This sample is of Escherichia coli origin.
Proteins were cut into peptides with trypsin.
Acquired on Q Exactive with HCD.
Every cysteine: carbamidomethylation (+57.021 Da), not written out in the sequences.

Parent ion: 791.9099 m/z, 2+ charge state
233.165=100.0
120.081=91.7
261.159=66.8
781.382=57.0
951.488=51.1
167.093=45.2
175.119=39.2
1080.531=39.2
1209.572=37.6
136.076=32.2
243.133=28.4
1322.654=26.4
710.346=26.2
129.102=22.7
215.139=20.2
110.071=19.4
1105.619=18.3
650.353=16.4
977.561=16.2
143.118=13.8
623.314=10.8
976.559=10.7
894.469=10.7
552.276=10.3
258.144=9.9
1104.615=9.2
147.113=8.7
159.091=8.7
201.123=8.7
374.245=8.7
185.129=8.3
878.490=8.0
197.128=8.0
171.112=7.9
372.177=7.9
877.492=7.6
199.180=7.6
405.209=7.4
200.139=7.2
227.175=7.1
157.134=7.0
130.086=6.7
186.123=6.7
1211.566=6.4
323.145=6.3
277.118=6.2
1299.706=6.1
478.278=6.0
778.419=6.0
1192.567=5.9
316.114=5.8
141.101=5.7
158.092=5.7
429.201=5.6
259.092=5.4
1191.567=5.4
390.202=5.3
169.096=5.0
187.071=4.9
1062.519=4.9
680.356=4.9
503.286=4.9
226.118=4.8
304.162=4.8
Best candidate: FIIEEGIASAFTER
Confidence: firm, 99%
Modified residues: none; Molecular formula: C72H111N17O23; Share of listed intensity explained: 69%; Bond coverage: 12 of 13; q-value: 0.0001; Species: Escherichia coli
Annotation:
233.17: a2
120.08: immonium F
261.16: b2
781.38: y7
951.49: y9
175.12: y1
1080.53: y10
1209.57: y11
243.13: int IE
1322.65: y12
710.35: y6
215.14: int IE-CO
143.12: int GI-CO
623.31: y5
894.47: y8
552.28: y4
374.25: b3
185.13: int IA
171.11: int GI
372.18: int IEE
199.18: int II-CO
405.21: y3
227.18: int II
157.13: int IA-CO
1192.57: y11-H2O 13C
316.11: int EEG
158.09: y1-NH3
259.09: int EE
1191.57: y11-H2O
187.07: int EG
1062.52: y10-H2O
503.29: b4
304.16: y2